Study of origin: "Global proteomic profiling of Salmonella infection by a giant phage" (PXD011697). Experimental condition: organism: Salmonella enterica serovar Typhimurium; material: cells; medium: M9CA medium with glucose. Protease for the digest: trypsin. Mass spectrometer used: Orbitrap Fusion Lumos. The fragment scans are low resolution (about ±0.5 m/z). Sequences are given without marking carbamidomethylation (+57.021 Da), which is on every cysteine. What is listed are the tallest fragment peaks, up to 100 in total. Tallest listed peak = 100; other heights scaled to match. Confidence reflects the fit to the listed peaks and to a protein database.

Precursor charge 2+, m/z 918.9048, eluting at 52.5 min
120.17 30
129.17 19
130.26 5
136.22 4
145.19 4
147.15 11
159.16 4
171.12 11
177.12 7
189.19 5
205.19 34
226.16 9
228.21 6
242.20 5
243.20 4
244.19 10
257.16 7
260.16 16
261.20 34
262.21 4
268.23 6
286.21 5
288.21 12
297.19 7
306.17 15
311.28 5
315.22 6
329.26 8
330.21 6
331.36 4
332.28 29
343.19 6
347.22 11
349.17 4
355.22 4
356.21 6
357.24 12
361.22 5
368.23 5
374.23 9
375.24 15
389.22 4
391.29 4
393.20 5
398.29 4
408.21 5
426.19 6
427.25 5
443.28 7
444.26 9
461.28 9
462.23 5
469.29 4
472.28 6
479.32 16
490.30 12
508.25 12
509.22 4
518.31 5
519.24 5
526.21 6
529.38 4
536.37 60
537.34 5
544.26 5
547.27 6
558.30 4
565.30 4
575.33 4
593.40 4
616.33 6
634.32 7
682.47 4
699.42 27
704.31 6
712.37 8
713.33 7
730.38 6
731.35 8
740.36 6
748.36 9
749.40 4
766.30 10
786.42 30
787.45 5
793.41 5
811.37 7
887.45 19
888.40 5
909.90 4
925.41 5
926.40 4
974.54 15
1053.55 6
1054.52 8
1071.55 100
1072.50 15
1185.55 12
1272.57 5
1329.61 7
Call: FGTSN[Deamidated]GSNPSTSYGFANK
Confidence: very strong, 99%
Mods: deamidation on N5 | Calculated monoisotopic mass: 1835.7962 Da | Error: -0.6 ppm | Cleavages seen: 16 of 17
Interpreted peaks: 1071.55 (y10), 536.37 (y5), 205.19 (b2), 261.20 (y2), 786.42 (y7), 332.28 (y3), 699.42 (y6), 887.45 (y8), 129.17 (y1-H2O), 479.32 (y4), 306.17 (b3), 375.24 (b4-H2O), 1072.50 (y10 M+1), 974.54 (y9), 288.21 (b3-H2O), 508.25 (b5), 490.30 (b5-H2O), 1185.55 (y11), 147.15 (y1), 766.30 (b8), 244.19 (y2-NH3), 461.28 (y4-H2O), 748.36 (b8-H2O), 1054.52 (y10-NH3), 177.12 (a2), 634.32 (b7-H2O), 1329.61 (y13), 1053.55 (y10-H2O), 547.27 (b6-H2O), 315.22 (y3-NH3), 518.31 (y5-H2O), 1272.57 (y12), 393.20 (b4), 787.45 (y7 M+1), 888.40 (y8 M+1), 565.30 (b6), 136.22 (imm Y), 509.22 (b5 M+1)